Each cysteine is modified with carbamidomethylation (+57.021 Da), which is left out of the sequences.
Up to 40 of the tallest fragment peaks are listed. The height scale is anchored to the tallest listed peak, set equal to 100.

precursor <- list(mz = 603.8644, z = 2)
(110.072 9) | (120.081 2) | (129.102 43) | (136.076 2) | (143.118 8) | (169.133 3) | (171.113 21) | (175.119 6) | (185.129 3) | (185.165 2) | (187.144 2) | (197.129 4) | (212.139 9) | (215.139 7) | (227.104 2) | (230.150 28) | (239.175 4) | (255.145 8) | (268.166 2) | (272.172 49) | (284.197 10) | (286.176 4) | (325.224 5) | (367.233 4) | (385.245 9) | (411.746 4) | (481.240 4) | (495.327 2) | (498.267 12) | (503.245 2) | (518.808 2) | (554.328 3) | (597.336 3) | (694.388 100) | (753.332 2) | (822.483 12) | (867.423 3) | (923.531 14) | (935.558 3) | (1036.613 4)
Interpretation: VALTKPVPEPR, probability 99%
Molecular formula: C55H95N15O15
Theoretical neutral mass: 1205.7132 Da
Mass error: +0.9 ppm
Share of listed intensity explained: 84%
Protein match: Isoform C of Fibulin-1 (FBLN1, P23142-4)
Protein positions: 642-652
Neutral mass: 1205.714 Da
Termini: one end was not made by the enzyme
Stretches of unproven order: P8-E9
Fragment matches: a2 143.118 | internal-PV-28 169.133 | b2 171.113 | y1 175.119 | internal-AL 185.129 | internal-LT-28 187.144 | internal-PV 197.129 | internal-TK-18 212.139 | internal-LT 215.139 | internal-PE 227.104 | internal-TK 230.150 | y2-17 255.145 | internal-ALT-18 268.166 | y2 272.172 | b3 284.197 | internal-ALT 286.176 | internal-KPV 325.224 | b4-18 367.233 | b4 385.245 | y7^2+ 411.746 | y4-17 481.240 | b5-18 495.327 | y4 498.267 | y9^2+ 518.808 | y10^2+ 554.328 | y5 597.336 | y6 694.388 | y7 822.483 | y8 923.531 | b9 935.558 | y9 1036.613

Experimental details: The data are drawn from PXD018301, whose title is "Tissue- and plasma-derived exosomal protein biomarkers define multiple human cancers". Species in the dataset: Homo sapiens and Mus musculus. Recorded for this sample: material: exosomes from cell culture supernatant; extract: sequential ultracentrifugation, tryptic digest. Protease for the digest: trypsin. How were the ions fragmented? By HCD.